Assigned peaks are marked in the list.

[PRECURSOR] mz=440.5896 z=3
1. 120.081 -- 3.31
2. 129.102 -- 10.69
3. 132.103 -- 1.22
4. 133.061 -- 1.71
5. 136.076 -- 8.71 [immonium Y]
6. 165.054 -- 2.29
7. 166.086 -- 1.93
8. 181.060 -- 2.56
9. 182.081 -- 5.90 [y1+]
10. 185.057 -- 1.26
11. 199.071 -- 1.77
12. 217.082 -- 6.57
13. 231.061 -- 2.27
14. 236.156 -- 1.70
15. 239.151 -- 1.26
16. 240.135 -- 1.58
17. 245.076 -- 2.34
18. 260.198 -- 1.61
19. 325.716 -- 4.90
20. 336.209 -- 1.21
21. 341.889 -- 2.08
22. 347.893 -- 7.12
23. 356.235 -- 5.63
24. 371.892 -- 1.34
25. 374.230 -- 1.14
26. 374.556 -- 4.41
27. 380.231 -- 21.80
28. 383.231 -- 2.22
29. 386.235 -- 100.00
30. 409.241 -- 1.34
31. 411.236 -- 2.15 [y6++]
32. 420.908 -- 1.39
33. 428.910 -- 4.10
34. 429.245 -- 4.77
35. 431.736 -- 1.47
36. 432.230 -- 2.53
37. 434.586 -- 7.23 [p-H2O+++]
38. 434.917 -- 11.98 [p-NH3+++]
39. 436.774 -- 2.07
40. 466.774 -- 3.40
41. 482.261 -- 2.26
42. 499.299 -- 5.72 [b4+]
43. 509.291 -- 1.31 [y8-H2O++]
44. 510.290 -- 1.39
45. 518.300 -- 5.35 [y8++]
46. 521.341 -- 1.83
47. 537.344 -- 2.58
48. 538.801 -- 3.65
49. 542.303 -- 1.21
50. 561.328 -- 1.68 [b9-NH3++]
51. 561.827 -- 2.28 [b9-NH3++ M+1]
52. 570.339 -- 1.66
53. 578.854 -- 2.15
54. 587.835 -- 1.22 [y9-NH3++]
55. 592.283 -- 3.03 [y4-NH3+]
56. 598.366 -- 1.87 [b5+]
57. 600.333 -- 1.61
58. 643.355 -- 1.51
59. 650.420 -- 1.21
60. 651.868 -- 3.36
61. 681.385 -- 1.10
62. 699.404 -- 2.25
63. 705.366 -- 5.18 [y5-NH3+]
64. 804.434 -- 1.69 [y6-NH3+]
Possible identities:
* QRTIVIRRDY: 95%
Calculated monoisotopic mass: 1318.7470 Da
Precursor mass error: +0.0 ppm
Intensity explained: 21%
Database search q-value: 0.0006
Source protein: Small ribosomal subunit protein uS17 (RPS11, P62280)
Protein's organism: Homo sapiens
Specificity: one end was not made by the enzyme

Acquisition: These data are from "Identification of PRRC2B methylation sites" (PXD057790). Species sampled: Homo sapiens. The study asks whether arginines in the RG-rich regions of the human RNA-binding protein PRRC2B are methylated. HA-tagged PRRC2B was immunoprecipitated from transfected HEK 293T cells, digested with chymotrypsin and analysed by LC-MS/MS to map methylated arginines. Recorded for this sample: strain: HEK 293T; extract: chymotrypsin digest. The protein sample was treated with chymotrypsin for digestion. Fragmentation was carried out by HCD, with Q Exactive as the instrument.